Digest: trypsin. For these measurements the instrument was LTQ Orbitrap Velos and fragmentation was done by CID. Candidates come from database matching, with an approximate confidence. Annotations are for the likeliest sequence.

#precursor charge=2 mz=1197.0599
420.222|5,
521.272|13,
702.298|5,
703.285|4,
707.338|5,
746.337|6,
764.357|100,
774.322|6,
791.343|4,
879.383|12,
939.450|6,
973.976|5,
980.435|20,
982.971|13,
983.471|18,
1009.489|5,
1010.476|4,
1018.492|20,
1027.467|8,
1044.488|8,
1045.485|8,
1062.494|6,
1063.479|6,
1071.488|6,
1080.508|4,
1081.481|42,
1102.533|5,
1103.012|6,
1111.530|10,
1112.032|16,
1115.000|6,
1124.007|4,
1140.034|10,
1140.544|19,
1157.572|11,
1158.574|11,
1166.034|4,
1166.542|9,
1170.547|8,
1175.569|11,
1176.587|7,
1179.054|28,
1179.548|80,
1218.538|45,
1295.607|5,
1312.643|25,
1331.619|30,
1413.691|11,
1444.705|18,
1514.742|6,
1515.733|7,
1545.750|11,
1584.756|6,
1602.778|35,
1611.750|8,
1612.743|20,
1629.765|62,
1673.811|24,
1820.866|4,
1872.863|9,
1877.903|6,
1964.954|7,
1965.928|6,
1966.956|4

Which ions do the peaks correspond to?
420.222: y3
521.272: y4
707.338: y6
764.357: y7
879.383: y8
980.435: y9
1081.481: y10
1218.538: y11
1331.619: y12
1444.705: y13
1545.750: y14
1602.778: y15
1673.811: y16
1820.866: y17
1877.903: y18
939.450: y18^2
1964.954: y19
982.971: y19^2
1018.492: y20^2
1111.530: y21^2
1140.034: y22^2
791.343: b8
1062.494: b11
1175.569: b12
1312.643: b13
1413.691: b14
1514.742: b15
1629.765: b16
1872.863: b19
1080.508: b21^2
1124.007: b22^2
746.337: y7-H2O
1063.479: y10-H2O
1584.756: y15-H2O
973.976: y19-H2O^2
1009.489: y20-H2O^2
1102.533: y21-H2O^2
1103.012: y21-NH3^2
702.298: b7-H2O
703.285: b7-NH3
774.322: b8-NH3
1044.488: b11-H2O
1045.485: b11-NH3
1157.572: b12-H2O
1158.574: b12-NH3
1295.607: b13-NH3
1611.750: b16-H2O
1612.743: b16-NH3
1071.488: b21-H2O^2
1115.000: b22-H2O^2
983.471: y19^2 13C
1112.032: y21^2 13C
1140.544: y22^2 13C
1515.733: b15 13C

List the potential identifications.
NGWASGFAGTLLHTTDGGETWSK [99%]

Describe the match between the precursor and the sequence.
Calc. m/z 1197.0615, error -1.3 ppm.

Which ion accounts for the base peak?
The peak at m/z 764.357 belongs to y7, i.e. the last 7 residues (GGETWSK), charge 1+.